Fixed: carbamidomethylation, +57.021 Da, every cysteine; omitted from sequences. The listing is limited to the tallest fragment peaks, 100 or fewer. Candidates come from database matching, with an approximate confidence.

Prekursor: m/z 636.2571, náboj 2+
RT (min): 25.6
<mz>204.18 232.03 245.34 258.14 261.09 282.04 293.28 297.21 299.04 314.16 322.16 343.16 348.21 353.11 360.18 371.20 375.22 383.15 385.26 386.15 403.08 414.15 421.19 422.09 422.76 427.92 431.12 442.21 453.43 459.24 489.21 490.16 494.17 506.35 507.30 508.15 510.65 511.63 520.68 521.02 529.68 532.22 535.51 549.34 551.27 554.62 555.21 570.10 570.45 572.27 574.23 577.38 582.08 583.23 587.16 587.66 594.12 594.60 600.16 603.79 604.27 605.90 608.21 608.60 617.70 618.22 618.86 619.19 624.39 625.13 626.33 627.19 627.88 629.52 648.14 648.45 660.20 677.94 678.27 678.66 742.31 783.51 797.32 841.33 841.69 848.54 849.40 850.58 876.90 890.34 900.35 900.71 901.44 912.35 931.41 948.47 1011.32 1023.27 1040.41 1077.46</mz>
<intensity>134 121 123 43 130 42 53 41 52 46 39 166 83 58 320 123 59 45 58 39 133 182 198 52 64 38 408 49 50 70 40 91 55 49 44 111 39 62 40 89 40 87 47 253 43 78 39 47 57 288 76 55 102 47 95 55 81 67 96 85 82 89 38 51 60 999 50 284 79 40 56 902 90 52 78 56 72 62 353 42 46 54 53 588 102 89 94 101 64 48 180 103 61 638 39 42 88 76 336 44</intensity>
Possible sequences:
#1 CAQAYEQCGGK (confident)
Elemental formula: C50H78N16O19S2
Mass error: -5.8 ppm
Matched intensity: 45%
Cleavages seen: 8 of 10
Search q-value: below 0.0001
Peak identities:
m/z 204.18: y2
m/z 232.03: b2
m/z 261.09: y3
m/z 343.16: b3-NH3
m/z 360.18: b3
m/z 403.08: a4 or y4-H2O
m/z 414.15: b4-NH3
m/z 421.19: y4
m/z 422.09: y4 isotope
m/z 431.12: b4
m/z 532.22: y5-NH3
m/z 549.34: y5
m/z 594.12: b5
m/z 627.19: precursor-H2O²⁺
m/z 660.20: y6-H2O
m/z 678.27: y6
m/z 841.33: y7
m/z 912.35: y8
m/z 1011.32: b8
m/z 1040.41: y9

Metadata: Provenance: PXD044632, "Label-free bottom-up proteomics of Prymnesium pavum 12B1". Species sampled: Prymnesium parvum. The sample: strain: 12B1; material: lyophilized cell pellet; extract: tryptic peptides (urea/SDS lysate). Cleavage enzyme: trypsin. Tandem mass spectra were obtained on Orbitrap Fusion by means of CID fragmentation. Fragment m/z values are accurate only to about 0.5.